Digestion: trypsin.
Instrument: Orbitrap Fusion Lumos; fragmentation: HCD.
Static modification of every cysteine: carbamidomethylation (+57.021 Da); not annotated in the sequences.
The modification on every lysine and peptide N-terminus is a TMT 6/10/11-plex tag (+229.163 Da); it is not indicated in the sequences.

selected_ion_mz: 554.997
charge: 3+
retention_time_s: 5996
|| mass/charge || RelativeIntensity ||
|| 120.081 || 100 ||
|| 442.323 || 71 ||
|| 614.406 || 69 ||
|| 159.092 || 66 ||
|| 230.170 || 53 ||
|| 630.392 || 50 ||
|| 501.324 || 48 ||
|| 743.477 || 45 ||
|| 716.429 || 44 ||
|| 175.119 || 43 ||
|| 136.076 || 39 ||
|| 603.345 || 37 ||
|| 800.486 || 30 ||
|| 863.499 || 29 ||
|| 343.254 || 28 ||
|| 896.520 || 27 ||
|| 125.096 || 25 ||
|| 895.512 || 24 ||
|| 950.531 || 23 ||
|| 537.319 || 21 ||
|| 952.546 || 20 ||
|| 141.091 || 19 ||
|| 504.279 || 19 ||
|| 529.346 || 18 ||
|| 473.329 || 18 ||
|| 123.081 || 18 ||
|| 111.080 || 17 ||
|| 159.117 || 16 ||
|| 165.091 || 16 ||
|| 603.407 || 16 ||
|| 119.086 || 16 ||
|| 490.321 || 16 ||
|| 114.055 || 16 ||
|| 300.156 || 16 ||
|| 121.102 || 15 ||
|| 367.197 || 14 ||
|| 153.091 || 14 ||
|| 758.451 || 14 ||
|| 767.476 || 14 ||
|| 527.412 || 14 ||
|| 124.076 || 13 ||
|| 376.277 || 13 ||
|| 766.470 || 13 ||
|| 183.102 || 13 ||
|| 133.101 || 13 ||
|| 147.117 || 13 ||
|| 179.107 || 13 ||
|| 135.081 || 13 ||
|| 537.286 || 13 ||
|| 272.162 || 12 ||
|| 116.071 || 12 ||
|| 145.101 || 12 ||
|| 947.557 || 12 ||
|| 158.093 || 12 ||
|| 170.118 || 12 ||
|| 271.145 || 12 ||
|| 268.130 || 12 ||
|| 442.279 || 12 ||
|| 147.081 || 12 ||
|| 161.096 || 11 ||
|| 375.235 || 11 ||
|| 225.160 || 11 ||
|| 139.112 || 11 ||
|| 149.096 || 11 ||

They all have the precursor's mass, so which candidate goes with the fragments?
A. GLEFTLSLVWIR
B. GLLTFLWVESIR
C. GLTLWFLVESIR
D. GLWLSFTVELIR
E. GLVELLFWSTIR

C, which is GLTLWFLVESIR. Number of matched b and y ions: 1 for A, 5 for B, 10 for C, 1 for D and 1 for E.

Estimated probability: 0.99
Peaks accounted for:
120.081 imm(F)
158.093 y1-NH3
159.092 imm(W)
175.119 y1
230.170 whole tag
375.235 y3
473.329 a3
501.324 b3
504.279 y4
603.345 y5
614.406 b4
716.429 y6
800.486 b5
863.499 y7
947.557 b6